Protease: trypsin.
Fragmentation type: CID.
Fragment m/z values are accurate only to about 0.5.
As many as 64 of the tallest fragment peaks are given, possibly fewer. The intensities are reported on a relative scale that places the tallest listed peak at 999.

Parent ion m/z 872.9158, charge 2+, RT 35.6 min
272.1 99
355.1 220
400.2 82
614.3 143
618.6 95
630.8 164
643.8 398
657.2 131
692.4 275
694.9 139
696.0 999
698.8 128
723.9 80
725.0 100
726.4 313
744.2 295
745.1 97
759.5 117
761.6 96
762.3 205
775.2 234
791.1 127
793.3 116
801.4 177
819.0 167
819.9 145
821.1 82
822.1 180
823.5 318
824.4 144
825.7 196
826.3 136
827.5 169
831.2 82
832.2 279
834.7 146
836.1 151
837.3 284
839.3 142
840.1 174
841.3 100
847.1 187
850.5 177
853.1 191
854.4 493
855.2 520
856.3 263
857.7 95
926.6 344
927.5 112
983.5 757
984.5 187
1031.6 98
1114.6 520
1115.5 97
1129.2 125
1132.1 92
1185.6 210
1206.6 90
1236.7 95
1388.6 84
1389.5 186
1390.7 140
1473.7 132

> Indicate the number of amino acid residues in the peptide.
The peptide has 17 residues.

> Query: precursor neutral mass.
1743.817 Da, the result of (m/z minus 1.00728) times 2.

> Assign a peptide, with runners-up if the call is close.
GSGTEQAMGPNTTLQPR
Conf.: very strong, 99%

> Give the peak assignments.
272.1 (y2), 400.2 (y3), 614.3 (b7-NH3 or y5), 762.3 (b8), 801.4 (b9-H2O), 926.6 (y8), 927.5 (y8+i), 983.5 (y9), 984.5 (y9+i), 1114.6 (y10), 1115.5 (y10+i), 1185.6 (y11), 1473.7 (b15)

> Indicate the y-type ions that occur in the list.
y2, y3, y8, y9, y10 and y11.

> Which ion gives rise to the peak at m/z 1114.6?
Assignment for m/z 1114.6: y10, i.e. the last 10 residues (MGPNTTLQPR), charge 1+.

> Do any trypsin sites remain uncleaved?
Zero.